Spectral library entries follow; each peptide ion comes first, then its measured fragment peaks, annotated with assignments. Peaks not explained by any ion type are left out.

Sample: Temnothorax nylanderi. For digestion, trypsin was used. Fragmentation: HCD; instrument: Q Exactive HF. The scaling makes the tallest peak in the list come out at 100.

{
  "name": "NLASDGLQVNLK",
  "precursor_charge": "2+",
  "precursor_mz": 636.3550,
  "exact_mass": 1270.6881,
  "mz_values": [147.11,200.14,211.11,228.13,282.15,299.17,374.24,473.31,771.48,886.50,973.54,1044.57],
  "intensity_values": [16,100,11,48,10,17,15,12,12,10,30,29],
  "label": ["y1","a2","b2-NH3","b2","b3-NH3","b3","y3","y4","y7","y8","y9","y10"]
}
Probability: 99%

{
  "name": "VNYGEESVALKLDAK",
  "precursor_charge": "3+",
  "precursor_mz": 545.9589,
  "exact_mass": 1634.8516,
  "mz_values": [197.09,201.12,214.12,218.15,258.15,333.18,446.26,630.34,687.44,711.87,857.54,944.58,1259.67],
  "intensity_values": [46,60,100,100,33,33,35,45,37,32,39,53,33],
  "label": ["b2-NH3","y2-NH3","b2","y2","int SVA","y3","y4","y12 2+","y6","y13 2+","y8","y9","y12"]
}
Probability: 99%

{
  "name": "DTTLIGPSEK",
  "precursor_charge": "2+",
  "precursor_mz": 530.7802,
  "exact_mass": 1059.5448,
  "mz_values": [129.10,147.11,189.09,199.07,217.08,300.12,318.13,413.20,460.24,517.26,630.35,743.43,844.48],
  "intensity_values": [39,26,28,21,18,60,15,14,29,100,72,17,24],
  "label": ["y1-H2O","y1","a2","b2-H2O","b2","b3-H2O","b3","b4-H2O","y4","y5","y6","y7","y8"]
}
Probability: 99%

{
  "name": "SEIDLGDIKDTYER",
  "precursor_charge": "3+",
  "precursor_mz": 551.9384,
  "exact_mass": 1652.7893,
  "mz_values": [175.12,189.09,217.08,286.14,548.77,568.28,605.31,662.82,683.30,719.37,811.39,924.48,1096.53],
  "intensity_values": [48,100,61,22,31,26,37,41,65,25,48,21,33],
  "label": ["y1","a2","b2","int DLG","y9 2+","y4","y10 2+","y11 2+","y5","y12 2+","y6","y7","y9"]
}
Probability: 99%

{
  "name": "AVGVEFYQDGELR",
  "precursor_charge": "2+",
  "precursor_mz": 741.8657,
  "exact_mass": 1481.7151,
  "mz_values": [171.11,175.12,228.14,286.14,288.20,474.27,589.29,717.36,880.42,1027.48,1156.52,1312.61],
  "intensity_values": [39,38,58,14,25,40,15,32,62,68,100,50],
  "label": ["b2","y1","b3","int GVE","y2","y4","y5","y6","y7","y8","y9","y11"]
}
Probability: 99%